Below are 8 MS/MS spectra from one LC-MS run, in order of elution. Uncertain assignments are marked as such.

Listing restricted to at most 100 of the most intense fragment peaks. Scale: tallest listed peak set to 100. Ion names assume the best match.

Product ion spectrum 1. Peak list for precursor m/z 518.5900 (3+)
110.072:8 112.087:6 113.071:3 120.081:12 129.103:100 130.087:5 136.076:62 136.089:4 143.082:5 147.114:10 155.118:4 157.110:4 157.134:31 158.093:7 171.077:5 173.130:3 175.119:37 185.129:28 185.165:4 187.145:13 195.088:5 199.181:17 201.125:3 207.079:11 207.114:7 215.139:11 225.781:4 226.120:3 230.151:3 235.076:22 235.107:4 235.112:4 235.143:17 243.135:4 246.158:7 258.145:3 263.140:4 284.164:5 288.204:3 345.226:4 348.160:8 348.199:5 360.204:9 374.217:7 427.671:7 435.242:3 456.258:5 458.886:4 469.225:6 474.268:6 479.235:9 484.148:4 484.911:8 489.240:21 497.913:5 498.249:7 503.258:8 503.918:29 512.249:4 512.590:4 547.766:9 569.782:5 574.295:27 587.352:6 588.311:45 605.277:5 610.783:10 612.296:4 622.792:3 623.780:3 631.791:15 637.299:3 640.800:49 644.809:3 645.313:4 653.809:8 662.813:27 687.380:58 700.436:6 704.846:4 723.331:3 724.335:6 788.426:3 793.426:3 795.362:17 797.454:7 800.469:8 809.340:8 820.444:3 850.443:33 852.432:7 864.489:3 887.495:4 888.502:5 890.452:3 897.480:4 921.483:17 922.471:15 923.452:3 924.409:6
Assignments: none
Ranking: no confident match
Neutral mass: 1552.748 Da

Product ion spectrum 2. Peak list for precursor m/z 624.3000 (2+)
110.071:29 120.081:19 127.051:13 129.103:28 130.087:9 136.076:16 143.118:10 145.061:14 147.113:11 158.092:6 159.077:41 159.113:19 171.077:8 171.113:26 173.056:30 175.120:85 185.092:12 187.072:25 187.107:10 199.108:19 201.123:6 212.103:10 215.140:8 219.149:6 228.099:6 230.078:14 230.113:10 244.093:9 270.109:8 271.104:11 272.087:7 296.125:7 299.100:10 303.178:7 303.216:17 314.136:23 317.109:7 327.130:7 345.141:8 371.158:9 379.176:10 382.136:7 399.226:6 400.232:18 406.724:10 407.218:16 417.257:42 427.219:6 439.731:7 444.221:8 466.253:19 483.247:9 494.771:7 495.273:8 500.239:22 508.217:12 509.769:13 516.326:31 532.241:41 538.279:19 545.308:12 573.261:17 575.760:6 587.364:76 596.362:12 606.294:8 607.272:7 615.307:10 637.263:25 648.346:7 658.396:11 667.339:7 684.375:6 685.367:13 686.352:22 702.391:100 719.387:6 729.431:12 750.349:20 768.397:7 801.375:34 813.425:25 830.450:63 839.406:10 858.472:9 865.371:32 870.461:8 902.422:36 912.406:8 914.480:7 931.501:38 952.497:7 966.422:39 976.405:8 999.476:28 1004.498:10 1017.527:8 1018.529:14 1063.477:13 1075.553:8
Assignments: 143.118 -> internal AV-CO; 145.061 -> a2; 158.092 -> y1-NH3; 159.077 -> internal DA-CO; 171.113 -> internal AV; 173.056 -> b2; 175.120 -> y1; 187.072 -> internal DA; 212.103 -> internal TQ-H2O; 230.078 -> b3; 230.113 -> internal TQ; 244.093 -> internal QD; 299.100 -> b4-H2O; 303.216 -> y2; 317.109 -> b4; 327.130 -> internal TQD-H2O; 345.141 -> internal TQD; 400.232 -> y3-NH3; 406.724 -> y7-H2O 2+; 407.218 -> y7-NH3 2+; 417.257 -> y3; 466.253 -> y8 2+; 509.769 -> y9 2+; 516.326 -> y4; 538.279 -> y10 2+; 587.364 -> y5; 684.375 -> y6-H2O; 685.367 -> y6-NH3; 702.391 -> y6; 813.425 -> y7-NH3; 830.450 -> y7; 931.501 -> y8; 1018.529 -> y9; 1075.553 -> y10
Ranking:
- GDGSTQDAVNKR | almost certain
Molecular formula: C48H82N18O21
Neutral mass: 1246.585 Da

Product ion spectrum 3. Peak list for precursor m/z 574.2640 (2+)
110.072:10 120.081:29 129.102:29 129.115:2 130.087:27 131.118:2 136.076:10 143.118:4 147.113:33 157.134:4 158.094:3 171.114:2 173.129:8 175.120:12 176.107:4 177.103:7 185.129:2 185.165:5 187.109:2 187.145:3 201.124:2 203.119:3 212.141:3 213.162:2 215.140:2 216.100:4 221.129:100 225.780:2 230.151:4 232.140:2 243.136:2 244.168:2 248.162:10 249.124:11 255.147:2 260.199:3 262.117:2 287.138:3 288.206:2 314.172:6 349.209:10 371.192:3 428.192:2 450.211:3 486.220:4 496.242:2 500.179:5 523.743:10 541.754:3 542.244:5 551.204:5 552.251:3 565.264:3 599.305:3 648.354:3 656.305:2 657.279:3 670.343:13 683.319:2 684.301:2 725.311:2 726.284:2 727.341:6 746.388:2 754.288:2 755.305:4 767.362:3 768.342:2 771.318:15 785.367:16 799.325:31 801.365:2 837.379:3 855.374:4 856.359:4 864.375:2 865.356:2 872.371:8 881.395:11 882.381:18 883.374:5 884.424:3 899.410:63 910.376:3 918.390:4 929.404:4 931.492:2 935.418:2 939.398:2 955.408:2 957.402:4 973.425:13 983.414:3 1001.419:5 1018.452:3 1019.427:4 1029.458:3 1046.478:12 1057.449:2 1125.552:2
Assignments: 120.081 -> imm(F); 129.102 -> y1-H2O; 130.087 -> y1-NH3; 147.113 -> y1; 157.134 -> internal AL-CO; 185.129 -> internal AL; 221.129 -> a2; 230.151 -> y2-H2O; 248.162 -> y2; 249.124 -> b2; 262.117 -> internal FN; 349.209 -> y3; 450.211 -> y8 2+; 500.179 -> b4; 523.743 -> y9 2+; 565.264 -> precursor-H2O 2+; 648.354 -> y6; 656.305 -> a6; 684.301 -> b6; 767.362 -> y7-H2O; 768.342 -> y7-NH3; 785.367 -> y7; 799.325 -> b7; 881.395 -> y8-H2O; 882.381 -> y8-NH3; 899.410 -> y8; 973.425 -> a9; 983.414 -> b9-H2O; 1001.419 -> b9; 1029.458 -> y9-NH3; 1046.478 -> y9
Ranking:
- TFNDALDTTK with a sodium ion in place of a proton (+21.982 Da); the site is not settled | highly likely
Neutral mass: 1146.513 Da

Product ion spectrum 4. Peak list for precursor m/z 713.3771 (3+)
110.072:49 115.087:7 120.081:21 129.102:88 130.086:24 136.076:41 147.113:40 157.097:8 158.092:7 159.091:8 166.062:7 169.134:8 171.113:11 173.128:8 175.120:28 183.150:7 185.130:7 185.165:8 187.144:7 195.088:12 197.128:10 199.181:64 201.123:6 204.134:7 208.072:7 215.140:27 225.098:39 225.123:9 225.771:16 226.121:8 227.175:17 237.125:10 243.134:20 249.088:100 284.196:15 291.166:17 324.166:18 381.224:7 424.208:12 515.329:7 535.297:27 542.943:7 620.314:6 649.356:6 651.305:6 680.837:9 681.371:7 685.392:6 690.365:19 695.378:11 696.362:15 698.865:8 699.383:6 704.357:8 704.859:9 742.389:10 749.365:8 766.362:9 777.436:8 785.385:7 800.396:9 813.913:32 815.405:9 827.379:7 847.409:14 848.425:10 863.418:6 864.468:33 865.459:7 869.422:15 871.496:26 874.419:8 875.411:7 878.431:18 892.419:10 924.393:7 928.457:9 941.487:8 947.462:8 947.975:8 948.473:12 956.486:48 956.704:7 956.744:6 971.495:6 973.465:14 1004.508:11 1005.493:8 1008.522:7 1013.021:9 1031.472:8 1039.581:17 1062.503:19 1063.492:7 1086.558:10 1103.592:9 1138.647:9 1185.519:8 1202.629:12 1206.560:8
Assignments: 110.072 -> imm(H); 129.102 -> y1-H2O; 130.086 -> y1-NH3; 147.113 -> y1; 199.181 -> a2; 227.175 -> b2; 284.196 -> b3; 381.224 -> y3; 535.297 -> y5; 777.436 -> y8; 813.913 -> y16 2+; 864.468 -> y9; 869.422 -> y17-H2O 2+; 878.431 -> y17 2+; 956.486 -> y19 2+; 1004.508 -> y20-NH3 2+; 1013.021 -> y20 2+; 1062.503 -> b10
Ranking:
- IIGVEPTESNVLSGGKPGPHK with a sodium ion in place of a proton (+21.982 Da) (unlocalised) | highly likely
Neutral mass: 2137.109 Da

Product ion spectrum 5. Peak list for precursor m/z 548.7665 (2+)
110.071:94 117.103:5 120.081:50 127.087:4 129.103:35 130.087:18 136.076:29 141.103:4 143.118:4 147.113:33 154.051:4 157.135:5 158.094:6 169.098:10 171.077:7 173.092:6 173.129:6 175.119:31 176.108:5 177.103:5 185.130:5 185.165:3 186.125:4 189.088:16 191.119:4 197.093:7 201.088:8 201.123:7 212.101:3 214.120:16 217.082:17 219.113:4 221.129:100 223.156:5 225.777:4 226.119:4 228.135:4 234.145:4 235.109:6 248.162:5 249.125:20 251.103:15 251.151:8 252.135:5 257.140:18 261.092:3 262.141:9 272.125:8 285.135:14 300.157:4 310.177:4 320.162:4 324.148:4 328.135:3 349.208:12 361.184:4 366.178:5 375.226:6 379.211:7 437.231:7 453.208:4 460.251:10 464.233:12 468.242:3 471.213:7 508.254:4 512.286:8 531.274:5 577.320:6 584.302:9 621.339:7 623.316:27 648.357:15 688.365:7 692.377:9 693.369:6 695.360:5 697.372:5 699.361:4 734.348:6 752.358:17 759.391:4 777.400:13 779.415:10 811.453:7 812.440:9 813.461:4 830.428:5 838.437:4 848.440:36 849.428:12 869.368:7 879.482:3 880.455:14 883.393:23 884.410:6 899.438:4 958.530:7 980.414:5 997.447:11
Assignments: 120.081 -> imm(F); 158.094 -> y1-NH3; 175.119 -> y1; 189.088 -> a2; 217.082 -> b2; 379.211 -> y3; 508.254 -> y4; 621.339 -> y5; 692.377 -> y6; 779.415 -> y7; 880.455 -> y8
Ranking:
- SETSALEGFR | more likely than not
- TDTSALEGFR | less likely
More than one sequence is compatible with the scan.
Neutral mass: 1095.518 Da

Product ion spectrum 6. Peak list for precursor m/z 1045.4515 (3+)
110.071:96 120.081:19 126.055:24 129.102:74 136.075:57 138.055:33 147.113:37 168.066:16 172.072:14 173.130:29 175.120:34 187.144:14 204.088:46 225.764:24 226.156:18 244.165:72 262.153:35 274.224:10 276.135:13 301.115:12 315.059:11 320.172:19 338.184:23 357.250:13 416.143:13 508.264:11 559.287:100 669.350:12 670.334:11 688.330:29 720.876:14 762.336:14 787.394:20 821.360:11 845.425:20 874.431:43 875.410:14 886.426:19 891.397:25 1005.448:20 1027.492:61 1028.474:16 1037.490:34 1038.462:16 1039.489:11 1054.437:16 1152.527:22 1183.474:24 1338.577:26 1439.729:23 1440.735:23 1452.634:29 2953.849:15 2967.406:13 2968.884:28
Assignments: 136.075 -> imm(Y); 175.120 -> y1; 262.153 -> y2; 301.115 -> internal EGN; 416.143 -> internal NGED; 559.287 -> y5; 688.330 -> y6; 762.336 -> b6; 787.394 -> y7; 874.431 -> y8; 1037.490 -> y9; 1054.437 -> b8; 1152.527 -> y10; 1183.474 -> b9; 1338.577 -> y12; 1452.634 -> y13
Ranking:
- KLEM[Oxidation]DEEYEGNLDVNGEDYSVEPAESR via the M+1 peak | highly likely
- KLEM[Oxidation]DEEYEGN[Deamidated]LDVNGEDYSVEPAESR | less likely
The 1 Da shift has two readings: isotope or deamidation.
Molecular formula: C130H197N33O55S
Neutral mass: 3133.333 Da (M+1 peak)

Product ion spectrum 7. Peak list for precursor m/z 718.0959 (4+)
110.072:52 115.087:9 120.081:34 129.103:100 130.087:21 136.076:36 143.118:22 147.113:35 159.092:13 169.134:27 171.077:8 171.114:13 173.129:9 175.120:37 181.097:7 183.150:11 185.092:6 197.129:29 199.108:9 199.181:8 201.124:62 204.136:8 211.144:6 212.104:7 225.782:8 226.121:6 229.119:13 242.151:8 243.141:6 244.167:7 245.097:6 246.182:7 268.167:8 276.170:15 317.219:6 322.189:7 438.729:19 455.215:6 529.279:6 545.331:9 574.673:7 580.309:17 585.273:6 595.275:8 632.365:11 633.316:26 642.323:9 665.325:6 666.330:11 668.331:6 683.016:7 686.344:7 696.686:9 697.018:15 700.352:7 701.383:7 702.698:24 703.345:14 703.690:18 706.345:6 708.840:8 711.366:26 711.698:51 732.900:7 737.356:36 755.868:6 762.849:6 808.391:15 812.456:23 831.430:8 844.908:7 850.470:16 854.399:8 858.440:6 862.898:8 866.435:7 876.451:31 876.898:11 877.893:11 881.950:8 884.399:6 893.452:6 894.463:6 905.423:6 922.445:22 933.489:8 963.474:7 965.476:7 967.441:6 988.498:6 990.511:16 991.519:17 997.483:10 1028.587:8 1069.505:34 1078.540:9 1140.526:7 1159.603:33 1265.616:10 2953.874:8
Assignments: 110.072 -> imm(H); 120.081 -> imm(F); 129.103 -> y1-H2O; 130.087 -> y1-NH3; 147.113 -> y1; 159.092 -> imm(W); 201.124 -> a2; 229.119 -> b2; 246.182 -> y2; 438.729 -> y8 2+; 545.331 -> y5; 632.365 -> y6; 732.900 -> y13 2+; 812.456 -> y8-CH4SO; 858.440 -> y8-H2O; 876.451 -> y8; 876.898 -> b14 2+
Ranking:
- DLSM[Oxidation]NKFDWDHPLHLQPM[Oxidation]SPTTVK | less likely
- DLSMNKFDW[Oxidation]DHPLHLQPM[Oxidation]SPTTVK | less likely
Localization is not certain.
Neutral mass: 2868.354 Da

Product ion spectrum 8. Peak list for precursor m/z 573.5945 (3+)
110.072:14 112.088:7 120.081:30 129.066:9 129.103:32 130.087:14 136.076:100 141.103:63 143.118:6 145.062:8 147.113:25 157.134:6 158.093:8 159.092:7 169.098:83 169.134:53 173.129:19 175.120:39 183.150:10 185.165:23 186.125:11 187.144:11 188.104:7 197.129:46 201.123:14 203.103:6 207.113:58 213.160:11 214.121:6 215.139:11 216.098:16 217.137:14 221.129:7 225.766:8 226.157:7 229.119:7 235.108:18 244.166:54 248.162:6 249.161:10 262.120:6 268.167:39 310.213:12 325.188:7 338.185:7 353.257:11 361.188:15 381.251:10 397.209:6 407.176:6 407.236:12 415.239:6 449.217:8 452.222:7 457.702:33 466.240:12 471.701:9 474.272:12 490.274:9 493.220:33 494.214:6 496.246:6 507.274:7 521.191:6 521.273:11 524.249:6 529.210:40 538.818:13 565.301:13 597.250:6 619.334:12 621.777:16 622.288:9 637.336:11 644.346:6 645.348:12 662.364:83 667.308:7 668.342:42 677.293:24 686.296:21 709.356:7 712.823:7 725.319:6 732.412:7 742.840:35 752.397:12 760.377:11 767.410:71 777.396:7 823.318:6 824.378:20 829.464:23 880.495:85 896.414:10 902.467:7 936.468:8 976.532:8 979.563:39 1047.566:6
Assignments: 112.088 -> imm(R-NH3); 136.076 -> imm(Y); 158.093 -> y1-NH3; 175.120 -> y1; 207.113 -> a2; 235.108 -> b2; 325.188 -> internal PVQ; 338.185 -> y2; 449.217 -> y3-NH3; 466.240 -> y3; 565.301 -> y4; 621.777 -> y10 2+; 645.348 -> y5-NH3; 662.364 -> y5; 677.293 -> y11-H2O 2+; 686.296 -> y11 2+; 742.840 -> y12 2+; 760.377 -> y6-NH3; 777.396 -> y6; 824.378 -> y13 2+
Ranking:
- AYIEALNEDPVQYR with a calcium ion in place of two protons (+37.947 Da); the site is not settled | highly likely
Neutral mass: 1717.762 Da

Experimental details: The peptides come from proteins digested with trypsin. Ions fragmented via HCD.